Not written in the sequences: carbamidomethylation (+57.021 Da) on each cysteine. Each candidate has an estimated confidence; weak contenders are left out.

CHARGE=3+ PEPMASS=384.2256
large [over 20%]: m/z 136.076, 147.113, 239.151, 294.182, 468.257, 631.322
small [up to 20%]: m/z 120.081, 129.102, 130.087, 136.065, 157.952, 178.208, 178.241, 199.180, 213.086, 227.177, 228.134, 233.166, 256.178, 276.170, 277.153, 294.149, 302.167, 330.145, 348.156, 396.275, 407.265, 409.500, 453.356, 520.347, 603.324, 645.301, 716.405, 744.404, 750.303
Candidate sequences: {"VRPDYLLFK": "99%"}
Modifications: none
Elemental formula: C56H87N13O13
Precursor error: +0.3 ppm
Share of listed intensity explained: 87%
Backbone bonds with an ion: 6 of 8
Order not shown by the fragments: V1-R2, P3-D4
Matched peaks: 468.26 b4, 631.32 b5, 294.18 y2, 136.08 Imm-Y, 147.11 y1, 239.15 b2-NH3, 407.27 y3, 120.08 b2-NH3²⁺, 130.09 y1-NH3, 129.10 y1-H2O, 256.18 b2, 603.32 a5, 213.09 internal PD, 744.40 b6, 199.18 internal LL-CO, 520.35 y4, 277.15 y2-NH3, 227.18 internal LL, 276.17 y2-H2O

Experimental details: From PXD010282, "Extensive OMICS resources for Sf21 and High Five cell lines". The study covers Spodoptera frugiperda and Trichoplusia ni. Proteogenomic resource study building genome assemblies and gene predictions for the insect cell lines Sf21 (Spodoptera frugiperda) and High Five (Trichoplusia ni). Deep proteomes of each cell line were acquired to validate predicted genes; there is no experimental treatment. Sample conditions: strain: High Five; material: cells; extract: tryptic peptides, high pH reversed-phase prefractionated; method: MaxQuant Andromeda peak list, HCD FTMS. Proteins were proteolysed with trypsin. Multiply charged fragments may be listed at their singly charged m/z, since the data were charge-deconvoluted.